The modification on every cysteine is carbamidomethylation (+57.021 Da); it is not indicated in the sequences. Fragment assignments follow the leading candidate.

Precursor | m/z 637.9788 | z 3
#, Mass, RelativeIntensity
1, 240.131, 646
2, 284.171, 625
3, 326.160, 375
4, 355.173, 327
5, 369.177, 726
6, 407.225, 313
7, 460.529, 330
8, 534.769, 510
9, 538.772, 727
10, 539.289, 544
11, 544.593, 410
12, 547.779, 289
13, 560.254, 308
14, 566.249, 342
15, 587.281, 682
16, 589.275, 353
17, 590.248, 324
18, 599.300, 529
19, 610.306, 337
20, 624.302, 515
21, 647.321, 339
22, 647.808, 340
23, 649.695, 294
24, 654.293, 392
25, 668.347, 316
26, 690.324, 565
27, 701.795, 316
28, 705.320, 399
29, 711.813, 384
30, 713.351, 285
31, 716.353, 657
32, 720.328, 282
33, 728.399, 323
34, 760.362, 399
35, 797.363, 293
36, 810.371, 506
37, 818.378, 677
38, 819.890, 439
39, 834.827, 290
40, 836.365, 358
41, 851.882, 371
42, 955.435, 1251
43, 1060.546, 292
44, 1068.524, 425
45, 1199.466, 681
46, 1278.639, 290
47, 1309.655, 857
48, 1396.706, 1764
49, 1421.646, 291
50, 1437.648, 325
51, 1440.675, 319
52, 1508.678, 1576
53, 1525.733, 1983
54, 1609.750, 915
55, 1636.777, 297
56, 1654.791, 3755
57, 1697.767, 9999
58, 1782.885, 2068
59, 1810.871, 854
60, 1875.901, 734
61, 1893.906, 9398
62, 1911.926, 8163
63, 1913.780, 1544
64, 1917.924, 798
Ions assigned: y(5) 690.32; y(6) +Q 818.38; y(7) +H 955.44; y(8) +L 1068.52; y(8)^2+ 534.77; y(10) +IQ 1309.66; y(11) +S 1396.71; y(12) +E 1525.73; y(13) +E 1654.79; y(14) +K 1782.89; b(6) 716.35; b(9)^2+ +QLH 547.78; y(13)-H2O 1636.78; b(2)-H2O 240.13; b(3)-H2O 369.18; b(9)-H2O^2+ 538.77; p 1911.93
Possible peptides:
#1 EKEESIQLHQEAWER (high)
Modifications: none
Formula: C82H126N24O29
Backbone bonds with an ion: 10 of 14
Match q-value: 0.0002
Protein's organism: Homo sapiens
Observed mass: 1910.915 Da
Residues the ladder does not order: E11-R15

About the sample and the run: Organism: Homo sapiens. The proteins were cleaved with trypsin. MS/MS acquired on timsTOF Pro. Note that fragments of known charge are reported as if singly charged.